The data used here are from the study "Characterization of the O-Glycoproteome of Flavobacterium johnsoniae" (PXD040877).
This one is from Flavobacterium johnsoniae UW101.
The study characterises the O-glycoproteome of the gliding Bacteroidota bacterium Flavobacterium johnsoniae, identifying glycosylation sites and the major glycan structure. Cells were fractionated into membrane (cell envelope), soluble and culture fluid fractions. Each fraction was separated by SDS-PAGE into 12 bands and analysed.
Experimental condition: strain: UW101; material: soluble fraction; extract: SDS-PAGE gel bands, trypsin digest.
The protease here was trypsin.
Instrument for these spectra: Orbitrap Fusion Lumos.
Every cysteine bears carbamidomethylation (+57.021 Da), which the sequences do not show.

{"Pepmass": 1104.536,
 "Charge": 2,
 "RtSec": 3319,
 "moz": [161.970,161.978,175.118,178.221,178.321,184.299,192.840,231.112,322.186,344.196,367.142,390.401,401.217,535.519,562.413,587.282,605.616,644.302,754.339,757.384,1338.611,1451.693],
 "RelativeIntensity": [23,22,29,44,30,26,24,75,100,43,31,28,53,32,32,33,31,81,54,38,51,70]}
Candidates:
  [Delta:H(2)C(2)]-FGIGADGLILLENDSETDFR, probability 90%
Calculated mass: 2207.0746 Da
Intensity explained: 66%
Cleavages seen: 10 of 19
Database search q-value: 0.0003
From protein: Diaminopimelate epimerase (dapF, A5FP09)
Position in protein: 41-60
Neutral mass: 2207.057 Da
Order not fixed by the main ion series: F1-G2, A5-D6, L10-D14, S15-D18
Fragment matches: 175.118 (y1), 322.186 (y2), 754.339 (y6), 1338.611 (y11), 1451.693 (y12), 231.112 (b2), 344.196 (b3), 401.217 (b4), 587.282 (b6), 644.302 (b7), 757.384 (b8)